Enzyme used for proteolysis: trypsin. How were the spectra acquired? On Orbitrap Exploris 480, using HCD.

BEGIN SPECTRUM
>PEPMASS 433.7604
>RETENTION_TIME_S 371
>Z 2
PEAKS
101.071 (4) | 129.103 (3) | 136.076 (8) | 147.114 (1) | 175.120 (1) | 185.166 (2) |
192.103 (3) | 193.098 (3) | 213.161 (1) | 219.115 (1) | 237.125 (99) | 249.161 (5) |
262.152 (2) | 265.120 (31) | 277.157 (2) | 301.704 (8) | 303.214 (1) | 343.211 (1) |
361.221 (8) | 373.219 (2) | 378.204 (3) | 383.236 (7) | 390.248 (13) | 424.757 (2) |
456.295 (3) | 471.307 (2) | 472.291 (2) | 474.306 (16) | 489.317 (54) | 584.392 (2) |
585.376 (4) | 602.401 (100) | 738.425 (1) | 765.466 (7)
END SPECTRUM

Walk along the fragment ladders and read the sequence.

A precursor at m/z 433.7604 with charge 2+ means a neutral mass of 865.506 Da.

Stepping through the y ions from the C-terminus, beginning from water plus a proton (19.018):
y1 147.114: +128.096 = K
y2 303.214: +156.100 = R
y3 390.248: +87.034 = S
y4 489.317: +99.069 = V
y5 602.401: +113.084 = L/I
y6 765.466: +163.065 = Y
Mass difference, last y ion to MH+: 101.05 = T

b ladder, read from the N-terminal end, beginning with a proton (1.007):
b2 265.120: +264.113 = a gap consistent with T + Y
b3 378.204: +113.084 = L/I

For the matched peptide, TYIVSRK, the calculated mass is 865.502 Da. Telling L from I takes more than these masses.

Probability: 99%
Annotation: y1-H2O = 129.103, imm Y = 136.076, y1 = 147.114, internal IV-CO = 185.166, internal IV = 213.161, a2 = 237.125, internal YI-CO = 249.161, b2 = 265.120, internal YI = 277.157, y5++ = 301.704, y2 = 303.214, internal VSR = 343.211, y3-NH3 = 373.219, b3 = 378.204, y6++ = 383.236, y3 = 390.248, p-H2O++ = 424.757, internal IVSR = 456.295, y4-H2O = 471.307, y4-NH3 = 472.291, y4 = 489.317, y5-H2O = 584.392, y5-NH3 = 585.376, y5 = 602.401, y6 = 765.466